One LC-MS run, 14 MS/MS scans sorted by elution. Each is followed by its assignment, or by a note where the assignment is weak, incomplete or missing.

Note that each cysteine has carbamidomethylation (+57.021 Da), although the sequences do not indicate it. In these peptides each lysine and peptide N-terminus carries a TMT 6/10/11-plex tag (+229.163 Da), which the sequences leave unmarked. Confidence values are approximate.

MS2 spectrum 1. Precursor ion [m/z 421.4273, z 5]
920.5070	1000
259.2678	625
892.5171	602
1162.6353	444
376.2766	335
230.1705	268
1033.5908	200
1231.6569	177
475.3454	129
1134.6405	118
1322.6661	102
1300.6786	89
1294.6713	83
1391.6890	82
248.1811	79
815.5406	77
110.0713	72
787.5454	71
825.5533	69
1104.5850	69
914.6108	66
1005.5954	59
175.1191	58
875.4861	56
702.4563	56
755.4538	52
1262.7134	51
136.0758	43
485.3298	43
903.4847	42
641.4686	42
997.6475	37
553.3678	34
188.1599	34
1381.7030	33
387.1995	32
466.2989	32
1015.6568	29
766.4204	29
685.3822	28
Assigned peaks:
y1	376.28
y2	475.35
b6	920.51
b7	1033.59
b8	1162.64
b9	1322.67
b5-NH3	766.42
b6-NH3	903.48
b10-H2O	1391.69
a6	892.52
a7	1005.60
a8	1134.64
a9	1294.67
imm. H	110.07
intact tag	230.17
Proposed peptides:
#1 GRPGWHIECSAM(+15.99)VK via the M+1 peak	good, 90%

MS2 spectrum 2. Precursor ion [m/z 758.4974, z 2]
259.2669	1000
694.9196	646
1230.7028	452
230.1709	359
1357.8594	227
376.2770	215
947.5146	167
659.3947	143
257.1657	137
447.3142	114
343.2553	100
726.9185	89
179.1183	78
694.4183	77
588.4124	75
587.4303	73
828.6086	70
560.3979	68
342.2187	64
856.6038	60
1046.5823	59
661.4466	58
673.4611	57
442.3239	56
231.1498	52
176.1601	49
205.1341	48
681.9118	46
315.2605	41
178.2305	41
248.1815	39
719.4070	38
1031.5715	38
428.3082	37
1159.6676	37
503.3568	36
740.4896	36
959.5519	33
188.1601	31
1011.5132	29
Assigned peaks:
y1	376.28
y4	659.39
b1	587.43
b4	856.60
a4	828.61
intact tag	230.17
Proposed peptides:
#1 KIGVPGEK via the M+1 peak	tentative, 50%

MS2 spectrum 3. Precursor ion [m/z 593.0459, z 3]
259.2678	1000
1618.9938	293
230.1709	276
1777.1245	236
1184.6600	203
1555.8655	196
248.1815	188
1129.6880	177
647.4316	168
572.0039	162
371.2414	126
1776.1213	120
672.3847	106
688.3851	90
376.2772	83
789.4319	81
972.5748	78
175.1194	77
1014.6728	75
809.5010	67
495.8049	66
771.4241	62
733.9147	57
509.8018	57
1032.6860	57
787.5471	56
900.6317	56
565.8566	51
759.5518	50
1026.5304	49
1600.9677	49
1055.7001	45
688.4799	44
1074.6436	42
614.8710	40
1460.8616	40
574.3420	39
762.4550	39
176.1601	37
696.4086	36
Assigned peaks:
y1	376.28
y4	647.43
y5	762.46
b2	688.48
b3	787.55
b4	900.63
b5	1014.67
a3	759.55
precursor	1776.12
intact tag	230.17
precursor isotope	1777.12
Proposed peptides:
#1 TKVLNN(+0.98)GTLK via the M+1 peak	fair, 75%

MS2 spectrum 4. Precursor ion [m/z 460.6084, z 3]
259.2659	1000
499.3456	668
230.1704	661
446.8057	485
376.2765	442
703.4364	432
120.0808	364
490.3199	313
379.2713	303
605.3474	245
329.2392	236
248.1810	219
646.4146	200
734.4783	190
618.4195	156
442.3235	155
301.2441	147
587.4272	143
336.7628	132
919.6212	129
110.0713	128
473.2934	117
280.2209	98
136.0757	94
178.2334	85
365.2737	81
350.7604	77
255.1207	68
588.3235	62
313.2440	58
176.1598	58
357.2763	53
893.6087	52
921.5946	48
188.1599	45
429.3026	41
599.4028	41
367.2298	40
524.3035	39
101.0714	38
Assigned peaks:
y1	376.28
y2	490.32
y3	605.35
b1	329.24
b2	442.32
b3	499.35
b4	646.41
b5	703.44
y2-NH3	473.29
y3-NH3	588.32
a1	301.24
a4	618.42
imm. F	120.08
intact tag	230.17
Proposed peptides:
#1 VIGFGADNK via the M+1 peak	firm, 99%

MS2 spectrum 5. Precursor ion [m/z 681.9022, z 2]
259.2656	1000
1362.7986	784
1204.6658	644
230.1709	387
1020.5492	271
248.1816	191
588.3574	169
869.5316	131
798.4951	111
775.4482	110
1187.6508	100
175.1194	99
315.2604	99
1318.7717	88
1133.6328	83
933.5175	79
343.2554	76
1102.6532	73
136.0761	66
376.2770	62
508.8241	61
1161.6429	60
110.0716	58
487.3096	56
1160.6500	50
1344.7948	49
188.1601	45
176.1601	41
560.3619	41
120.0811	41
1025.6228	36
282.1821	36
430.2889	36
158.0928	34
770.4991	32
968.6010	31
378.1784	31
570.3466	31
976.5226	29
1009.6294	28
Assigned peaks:
y1	175.12
y7	775.45
y9	933.52
y10	1020.55
b1	343.26
b2	430.29
b3	487.31
b4	588.36
b6	798.50
b7	869.53
b8	968.60
b9	1025.62
y1-NH3	158.09
y3-NH3	378.18
b4-H2O	570.35
a1	315.26
a4	560.36
a6	770.50
precursor	1362.80
int PLA	282.18
imm. Y	136.08
intact tag	230.17
Proposed peptides:
#1 ISGTPLAVGYR	firm, 99%

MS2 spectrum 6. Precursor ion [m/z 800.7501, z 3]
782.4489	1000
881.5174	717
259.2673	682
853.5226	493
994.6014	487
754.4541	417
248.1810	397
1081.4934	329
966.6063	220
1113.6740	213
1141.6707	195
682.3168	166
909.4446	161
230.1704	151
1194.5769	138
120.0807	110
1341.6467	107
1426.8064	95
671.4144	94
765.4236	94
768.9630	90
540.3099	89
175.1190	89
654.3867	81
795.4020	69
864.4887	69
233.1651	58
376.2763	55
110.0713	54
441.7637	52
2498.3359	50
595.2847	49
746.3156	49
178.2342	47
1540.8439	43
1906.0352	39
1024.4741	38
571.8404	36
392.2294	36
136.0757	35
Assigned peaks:
y1	175.12
y6	746.32
b4	654.39
b5	782.45
b6	881.52
b7	994.60
b8	1141.67
b11	1426.81
b12	1540.84
y5-CH4SO	595.28
y6-CH4SO	682.32
y7-CH4SO	795.40
y8-CH4SO	909.44
y9-CH4SO	1024.47
y10-CH4SO	1081.49
y11-CH4SO	1194.58
y12-CH4SO	1341.65
b3-NH3	540.31
b5-NH3	765.42
b6-NH3	864.49
a5	754.45
a6	853.52
a7	966.61
a8	1113.67
imm. F	120.08
imm. Y	136.08
intact tag	230.17
Proposed peptides:
#1 RGNPQVIFIGN(+0.98)NISSSYM(+15.99)R via the M+1 peak	fair, 80%
#2 RGNPQVIFIGNN(+0.98)ISSSYM(+15.99)R via the M+1 peak	speculative, 5%

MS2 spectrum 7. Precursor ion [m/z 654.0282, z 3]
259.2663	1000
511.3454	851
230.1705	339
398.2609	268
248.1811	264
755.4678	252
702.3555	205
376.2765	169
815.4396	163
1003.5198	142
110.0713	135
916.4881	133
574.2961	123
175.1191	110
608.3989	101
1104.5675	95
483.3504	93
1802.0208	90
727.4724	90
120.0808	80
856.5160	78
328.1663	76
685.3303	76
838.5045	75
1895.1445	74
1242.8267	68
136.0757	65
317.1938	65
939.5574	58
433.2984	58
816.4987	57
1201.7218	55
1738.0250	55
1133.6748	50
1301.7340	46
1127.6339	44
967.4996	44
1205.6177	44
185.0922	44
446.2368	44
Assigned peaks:
y1	175.12
y3	317.19
y4	446.24
y5	574.30
y6	702.36
y7	815.44
y8	916.49
y9	1003.52
y10	1104.57
y11	1205.62
b2	398.26
b3	511.35
b4	608.40
b5	755.47
b6	856.52
y6-NH3	685.33
b6-H2O	838.50
b7-H2O	939.56
b9-H2O	1127.63
a3	483.35
a5	727.47
imm. F	120.08
intact tag	230.17
Proposed peptides:
#1 PALPFTTSTLQQEAAR	firm, 99%

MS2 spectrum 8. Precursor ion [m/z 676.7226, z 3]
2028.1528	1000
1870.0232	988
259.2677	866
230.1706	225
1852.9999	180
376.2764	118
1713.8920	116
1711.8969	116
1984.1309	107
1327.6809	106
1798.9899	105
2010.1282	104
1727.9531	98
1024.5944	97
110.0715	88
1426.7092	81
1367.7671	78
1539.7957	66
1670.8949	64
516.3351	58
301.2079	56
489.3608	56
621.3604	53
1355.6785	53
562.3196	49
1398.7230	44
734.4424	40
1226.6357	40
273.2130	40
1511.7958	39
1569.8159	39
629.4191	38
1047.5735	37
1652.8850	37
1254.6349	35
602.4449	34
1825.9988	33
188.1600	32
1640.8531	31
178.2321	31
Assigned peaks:
y1	376.28
y2	489.36
y3	602.44
y10	1367.77
y13	1727.95
b1	301.21
b3	562.32
b9	1254.63
b10	1355.68
b11	1426.71
b12	1539.80
b13	1652.89
a1	273.21
a9	1226.64
a10	1327.68
a11	1398.72
a12	1511.80
precursor	2028.15
intact tag	230.17
Proposed peptides:
#1 AFNVTLENNTALLK plus a sodium ion in place of a proton (+21.982 Da), site not determined	tentative, 40%

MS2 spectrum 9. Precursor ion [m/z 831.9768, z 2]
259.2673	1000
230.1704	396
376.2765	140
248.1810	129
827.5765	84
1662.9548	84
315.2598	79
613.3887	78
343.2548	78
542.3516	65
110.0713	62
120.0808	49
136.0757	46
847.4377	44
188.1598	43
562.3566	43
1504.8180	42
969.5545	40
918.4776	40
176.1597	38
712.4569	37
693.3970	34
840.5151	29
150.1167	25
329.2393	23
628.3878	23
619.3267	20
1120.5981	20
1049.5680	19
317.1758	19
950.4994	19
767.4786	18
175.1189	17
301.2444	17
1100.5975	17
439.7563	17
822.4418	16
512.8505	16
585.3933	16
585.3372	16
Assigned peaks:
y1	376.28
y2	562.36
y3	693.40
y4	822.44
y5	950.50
y6	1049.57
y7	1120.60
b1	343.25
b3	542.35
b4	613.39
b5	712.46
b6	840.52
b7	969.55
b8	1100.60
a1	315.26
a4	585.39
intact tag	230.17
Proposed peptides:
#1 IAQAVQEMWK via the M+1 peak	good, 90%
#2 LAQAVQEMWK via the M+1 peak	speculative, 10%
Mass alone cannot separate the I and L versions.

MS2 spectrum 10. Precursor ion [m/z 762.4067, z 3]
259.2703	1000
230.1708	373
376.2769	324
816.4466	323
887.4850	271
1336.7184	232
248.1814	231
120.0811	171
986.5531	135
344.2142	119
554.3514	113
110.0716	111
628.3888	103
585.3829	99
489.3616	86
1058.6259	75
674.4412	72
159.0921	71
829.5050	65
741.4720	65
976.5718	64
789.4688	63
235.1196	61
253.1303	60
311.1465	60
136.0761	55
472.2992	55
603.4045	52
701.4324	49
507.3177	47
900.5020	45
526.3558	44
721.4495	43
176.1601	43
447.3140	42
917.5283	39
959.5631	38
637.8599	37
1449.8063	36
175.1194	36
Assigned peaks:
y1	376.28
y2	489.36
y3	603.40
y4	674.44
y5	789.47
y6	917.53
b1	344.21
b3	554.35
b5	816.45
b6	887.49
b7	986.55
y6-NH3	900.50
a3	526.36
imm. F	120.08
intact tag	230.17
Proposed peptides:
#1 NPLFDAVFSM(+15.99)QN(+0.98)ANIK via the M+1 peak	good, 90%

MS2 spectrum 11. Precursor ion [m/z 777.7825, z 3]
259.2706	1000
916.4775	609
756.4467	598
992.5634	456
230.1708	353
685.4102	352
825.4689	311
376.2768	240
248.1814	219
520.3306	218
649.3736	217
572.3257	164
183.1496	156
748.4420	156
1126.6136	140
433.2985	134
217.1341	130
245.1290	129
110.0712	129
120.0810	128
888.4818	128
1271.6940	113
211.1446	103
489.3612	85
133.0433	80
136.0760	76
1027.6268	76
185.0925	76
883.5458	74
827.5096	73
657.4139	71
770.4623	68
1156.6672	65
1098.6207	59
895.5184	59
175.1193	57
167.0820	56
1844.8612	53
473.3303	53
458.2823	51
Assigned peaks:
y1	376.28
y2	433.30
y3	520.33
y4	649.37
y5	748.44
y6	895.52
y7	992.56
b2	458.28
b3	572.33
b4	685.41
b5	756.45
b6	916.48
b8	1126.61
a4	657.41
a6	888.48
a8	1098.62
int PL-CO	183.15
int PL	211.14
int PF-CO	217.13
int PF	245.13
imm. F	120.08
imm. C(cam)	133.04
intact tag	230.17
Proposed peptides:
#1 VENLACPLLVPFVESGK via the M+1 peak	firm, 99%

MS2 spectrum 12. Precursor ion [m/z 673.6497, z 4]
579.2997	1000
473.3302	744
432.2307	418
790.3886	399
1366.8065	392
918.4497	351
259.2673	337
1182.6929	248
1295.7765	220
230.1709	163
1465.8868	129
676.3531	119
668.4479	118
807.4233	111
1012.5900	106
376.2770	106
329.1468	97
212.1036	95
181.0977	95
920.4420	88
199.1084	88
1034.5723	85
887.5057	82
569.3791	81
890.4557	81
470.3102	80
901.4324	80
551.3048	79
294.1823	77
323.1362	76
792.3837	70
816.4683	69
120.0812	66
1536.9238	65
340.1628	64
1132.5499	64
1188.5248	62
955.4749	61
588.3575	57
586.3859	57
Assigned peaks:
y4	470.31
y5	569.38
y6	668.45
b4	1012.59
b6	1182.69
b7	1295.78
b8	1366.81
b9	1465.89
b10	1536.92
imm. F	120.08
intact tag	230.17
Proposed peptides:
#1 KFYDIGIAVAADEGLVVPVVR via the M+2 peak	good, 90%

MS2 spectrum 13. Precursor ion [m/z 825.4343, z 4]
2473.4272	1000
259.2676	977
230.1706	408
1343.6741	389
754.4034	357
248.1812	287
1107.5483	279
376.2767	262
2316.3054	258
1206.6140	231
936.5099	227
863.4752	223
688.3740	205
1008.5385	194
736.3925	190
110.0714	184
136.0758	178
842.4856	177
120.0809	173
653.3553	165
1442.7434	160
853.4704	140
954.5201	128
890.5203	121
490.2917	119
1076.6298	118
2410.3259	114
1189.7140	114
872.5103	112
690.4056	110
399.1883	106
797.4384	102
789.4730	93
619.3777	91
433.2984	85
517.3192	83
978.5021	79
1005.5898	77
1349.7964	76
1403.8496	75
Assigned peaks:
y8	863.48
y9	978.50
y10	1107.55
y11	1206.61
y12	1343.67
y13	1442.74
b2	490.29
b3	653.36
b4	754.40
b5	853.47
b6	954.52
b4-CH4SO	690.41
b4-H2O	736.39
b5-CH4SO	789.47
b6-CH4SO	890.52
b6-H2O	936.51
int PSVD	399.19
imm. H	110.07
imm. F	120.08
imm. Y	136.08
intact tag	230.17
Proposed peptides:
#1 M(+15.99)IYTVTLNPSVDYIVHVEDFTVGGLNR via the M+1 peak	good, 90%

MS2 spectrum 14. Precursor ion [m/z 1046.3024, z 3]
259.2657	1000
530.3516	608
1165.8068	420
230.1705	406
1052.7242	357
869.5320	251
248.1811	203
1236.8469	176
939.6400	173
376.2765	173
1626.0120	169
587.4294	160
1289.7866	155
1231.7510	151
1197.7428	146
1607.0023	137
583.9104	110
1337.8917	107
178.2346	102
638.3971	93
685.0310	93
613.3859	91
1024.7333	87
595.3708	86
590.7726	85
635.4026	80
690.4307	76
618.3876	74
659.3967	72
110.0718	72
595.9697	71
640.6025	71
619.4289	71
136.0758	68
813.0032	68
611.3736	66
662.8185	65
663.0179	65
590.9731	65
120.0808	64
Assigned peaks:
y1	376.28
y3	530.35
y4	659.40
y6	869.53
b1	587.43
b5	939.64
b6	1052.72
b7	1165.81
b8	1236.85
b9	1337.89
b12 2+	813.00
b12-H2O	1607.00
a6	1024.73
intact tag	230.17
Proposed peptides:
#1 KPVVGIIATGTELLNVSDPLEPGK via the M+2 peak	good, 85%

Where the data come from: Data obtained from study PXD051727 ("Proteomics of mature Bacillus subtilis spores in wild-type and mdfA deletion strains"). Sample species: Bacillus subtilis PY79. Sample conditions: strain: PY79; material: mature spores; extract: high pH reversed-phase peptide fraction; fraction: 6. Proteins were cut into peptides with trypsin. The instrument used was Orbitrap Fusion.